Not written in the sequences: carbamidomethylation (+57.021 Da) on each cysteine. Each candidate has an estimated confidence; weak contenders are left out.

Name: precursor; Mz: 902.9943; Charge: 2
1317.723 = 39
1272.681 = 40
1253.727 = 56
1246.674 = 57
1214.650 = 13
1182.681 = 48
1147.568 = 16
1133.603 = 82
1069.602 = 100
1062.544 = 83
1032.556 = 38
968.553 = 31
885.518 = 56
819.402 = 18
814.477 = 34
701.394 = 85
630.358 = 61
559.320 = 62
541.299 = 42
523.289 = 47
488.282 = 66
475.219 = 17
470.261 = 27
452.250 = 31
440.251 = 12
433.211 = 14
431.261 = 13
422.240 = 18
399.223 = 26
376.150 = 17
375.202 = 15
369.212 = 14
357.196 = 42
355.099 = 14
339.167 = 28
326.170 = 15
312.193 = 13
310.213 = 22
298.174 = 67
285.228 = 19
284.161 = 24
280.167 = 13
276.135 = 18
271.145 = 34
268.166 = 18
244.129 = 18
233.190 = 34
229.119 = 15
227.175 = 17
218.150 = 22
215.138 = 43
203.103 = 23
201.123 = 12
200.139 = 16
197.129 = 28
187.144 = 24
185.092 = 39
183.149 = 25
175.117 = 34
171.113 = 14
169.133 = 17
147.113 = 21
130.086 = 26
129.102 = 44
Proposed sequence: TTLTAALTM[Oxidation]ALAAAGGGVAK
Probability correct: 99%
Modified residues: oxidation on M9
Calculated monoisotopic mass: 1803.9764 Da
Error: -1.3 ppm
Cleavages seen: 12 of 19
Order not shown by the fragments: L3-L7, G16-V18
Ions assigned: 129.10: y1-H2O | 130.09: y1-NH3 | 147.11: y1 | 171.11: internal-VA | 185.09: b2-H2O | 187.14: internal-TL-CO | 197.13: internal-TL-H2O | 200.14: y2-H2O | 201.12: y2-NH3 | 203.10: b2 | 215.14: internal-TL | 218.15: y2 | 244.13: internal-TAA | 298.17: b3-H2O | 399.22: b4-H2O | 431.26: y5 | 433.21: internal-ALTM[Oxidation] | 470.26: b5-H2O | 488.28: y6 | 541.30: b6-H2O | 559.32: y7 | 630.36: y8 | 701.39: y9 | 814.48: y10 | 885.52: y11 | 968.55: y12-CH4SO | 1032.56: y12 | 1069.60: y13-CH4SO | 1133.60: y13 | 1182.68: y14-CH4SO | 1246.67: b13 | 1253.73: y15-CH4SO | 1317.72: b14

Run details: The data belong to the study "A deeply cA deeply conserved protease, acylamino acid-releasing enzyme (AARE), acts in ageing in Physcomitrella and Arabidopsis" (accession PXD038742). Sample details: organism: Physcomitrella patens. The enzyme used for digestion was trypsin. For these measurements the instrument was Q Exactive.